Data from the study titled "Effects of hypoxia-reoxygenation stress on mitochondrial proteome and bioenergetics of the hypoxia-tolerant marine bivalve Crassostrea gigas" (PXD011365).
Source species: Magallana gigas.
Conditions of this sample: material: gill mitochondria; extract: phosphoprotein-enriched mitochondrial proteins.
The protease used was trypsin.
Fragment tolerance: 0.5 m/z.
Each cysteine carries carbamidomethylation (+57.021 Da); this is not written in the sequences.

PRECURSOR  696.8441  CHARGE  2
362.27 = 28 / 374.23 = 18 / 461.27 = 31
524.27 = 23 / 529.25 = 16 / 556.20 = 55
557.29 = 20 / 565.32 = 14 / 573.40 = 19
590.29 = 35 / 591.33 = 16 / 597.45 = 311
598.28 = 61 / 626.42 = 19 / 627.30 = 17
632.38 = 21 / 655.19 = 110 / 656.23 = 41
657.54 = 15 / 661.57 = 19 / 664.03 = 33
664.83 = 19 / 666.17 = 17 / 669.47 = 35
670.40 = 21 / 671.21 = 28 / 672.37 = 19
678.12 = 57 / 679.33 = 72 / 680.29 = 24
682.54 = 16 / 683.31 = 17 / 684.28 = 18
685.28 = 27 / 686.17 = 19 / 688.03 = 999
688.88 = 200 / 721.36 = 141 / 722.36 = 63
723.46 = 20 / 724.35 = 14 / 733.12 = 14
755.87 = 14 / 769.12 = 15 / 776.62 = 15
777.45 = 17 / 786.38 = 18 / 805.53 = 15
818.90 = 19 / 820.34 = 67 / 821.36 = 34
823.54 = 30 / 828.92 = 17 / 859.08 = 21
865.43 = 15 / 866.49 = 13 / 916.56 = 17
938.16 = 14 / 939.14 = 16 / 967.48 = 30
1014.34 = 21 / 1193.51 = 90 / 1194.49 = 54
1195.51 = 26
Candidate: QAPEFVMEVTNK (firm)
Modified residues: none; Theoretical neutral mass: 1391.6755 Da; Precursor mass error: -1.3 ppm; Bond coverage: 7 of 11; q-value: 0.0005; Measured neutral mass: 1391.674 Da; Order not shown by the fragments: Q1-A2, P3-E4, T10-K12
Peaks accounted for:
362.27 = 28 [y(3)] / 374.23 = 18 [?] / 461.27 = 31 [y(4)]
524.27 = 23 [?] / 529.25 = 16 [?] / 556.20 = 55 [b(5)-NH3]
557.29 = 20 [b(5)-NH3 isotope] / 565.32 = 14 [?] / 573.40 = 19 [?]
590.29 = 35 [y(5)] / 591.33 = 16 [y(5) isotope] / 597.45 = 311 [y(10) 2+]
598.28 = 61 [?] / 626.42 = 19 [?] / 627.30 = 17 [?]
632.38 = 21 [?] / 655.19 = 110 [b(6)-NH3] / 656.23 = 41 [b(6)-NH3 isotope]
657.54 = 15 [?] / 661.57 = 19 [?] / 664.03 = 33 [?]
664.83 = 19 [?] / 666.17 = 17 [?] / 669.47 = 35 [?]
670.40 = 21 [?] / 671.21 = 28 [?] / 672.37 = 19 [?]
678.12 = 57 [?] / 679.33 = 72 [?] / 680.29 = 24 [?]
682.54 = 16 [?] / 683.31 = 17 [?] / 684.28 = 18 [?]
685.28 = 27 [?] / 686.17 = 19 [?] / 688.03 = 999 [prec-H2O 2+]
688.88 = 200 [?] / 721.36 = 141 [y(6)] / 722.36 = 63 [y(6) isotope]
723.46 = 20 [?] / 724.35 = 14 [?] / 733.12 = 14 [?]
755.87 = 14 [?] / 769.12 = 15 [?] / 776.62 = 15 [?]
777.45 = 17 [?] / 786.38 = 18 [?] / 805.53 = 15 [?]
818.90 = 19 [?] / 820.34 = 67 [y(7)] / 821.36 = 34 [y(7) isotope]
823.54 = 30 [?] / 828.92 = 17 [?] / 859.08 = 21 [?]
865.43 = 15 [?] / 866.49 = 13 [?] / 916.56 = 17 [?]
938.16 = 14 [?] / 939.14 = 16 [?] / 967.48 = 30 [y(8)]
1014.34 = 21 [?] / 1193.51 = 90 [y(10)] / 1194.49 = 54 [y(10) isotope]
1195.51 = 26 [?]